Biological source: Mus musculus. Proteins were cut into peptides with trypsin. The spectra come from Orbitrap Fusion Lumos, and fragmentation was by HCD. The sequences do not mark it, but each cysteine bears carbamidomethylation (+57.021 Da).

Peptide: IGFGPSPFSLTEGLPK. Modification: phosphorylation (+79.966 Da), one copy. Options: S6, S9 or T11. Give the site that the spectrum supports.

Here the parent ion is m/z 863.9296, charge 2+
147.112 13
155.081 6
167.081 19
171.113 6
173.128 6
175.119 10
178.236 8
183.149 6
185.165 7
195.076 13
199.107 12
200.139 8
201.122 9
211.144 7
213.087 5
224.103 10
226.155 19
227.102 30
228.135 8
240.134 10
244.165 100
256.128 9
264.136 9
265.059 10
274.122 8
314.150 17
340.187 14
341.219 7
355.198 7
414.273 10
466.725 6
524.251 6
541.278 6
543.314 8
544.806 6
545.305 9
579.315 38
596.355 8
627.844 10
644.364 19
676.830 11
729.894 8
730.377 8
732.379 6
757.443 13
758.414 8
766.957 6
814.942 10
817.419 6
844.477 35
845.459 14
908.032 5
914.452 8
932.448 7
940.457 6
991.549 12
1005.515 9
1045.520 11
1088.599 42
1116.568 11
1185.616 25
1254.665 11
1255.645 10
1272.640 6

The modified residue is S6: IGFGPS(+79.97)PFSLTEGLPK. The assignment to S6 agrees with y8 at 844.477, y9 at 991.549 and y10 at 1088.599, while the assignment to S9 does not. y6 at 644.364, y8 at 844.477 and y10 at 1088.599 can be explained by S6 but not by T11.

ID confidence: very high, 99%
Assigned peaks: y1 at 147.112; int GP at 155.081; b2 at 171.113; int SL-CO at 173.128; int LP-CO at 183.149; int SL at 201.122; int LP at 211.144; y2-H2O at 226.155; y2 at 244.165; int PS(+79.97) at 265.059; y4 at 414.273; b6-H3PO4 at 541.278; y5 at 543.314; y10++ at 544.806; y10++ 13C at 545.305; y11-H3PO4++ at 579.315; y12-H3PO4++ at 627.844; y6 at 644.364; y12++ at 676.830; y14-H3PO4++ at 729.894; y7 at 757.443; parent-H3PO4++ at 814.942; y8 at 844.477; y9 at 991.549; y10 at 1088.599; y12-H3PO4 at 1254.665; b13-H3PO4 at 1272.640